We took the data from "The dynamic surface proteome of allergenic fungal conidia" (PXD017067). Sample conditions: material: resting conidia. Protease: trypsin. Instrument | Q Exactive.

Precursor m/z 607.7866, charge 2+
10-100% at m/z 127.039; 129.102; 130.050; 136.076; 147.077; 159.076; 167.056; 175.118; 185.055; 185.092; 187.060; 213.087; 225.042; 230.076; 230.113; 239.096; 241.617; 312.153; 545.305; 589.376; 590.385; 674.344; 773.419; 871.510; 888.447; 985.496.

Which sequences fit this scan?
* NDPDVEIEQR - 0.99

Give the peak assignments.
175.118 -> y(1); 230.076 -> b(2); 312.153 -> int(PDV); 545.305 -> y(4); 674.344 -> y(5); 773.419 -> y(6); 888.447 -> y(7); 985.496 -> y(8)

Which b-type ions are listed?
b2.

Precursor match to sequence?
Calc. m/z 607.7860, error +0.9 ppm.

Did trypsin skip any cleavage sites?
There are none.

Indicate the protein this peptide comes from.
Hsp70 chaperone Hsp88 (AFUB_012080, B0XR33, Aspergillus fumigatus), residues 76 to 85.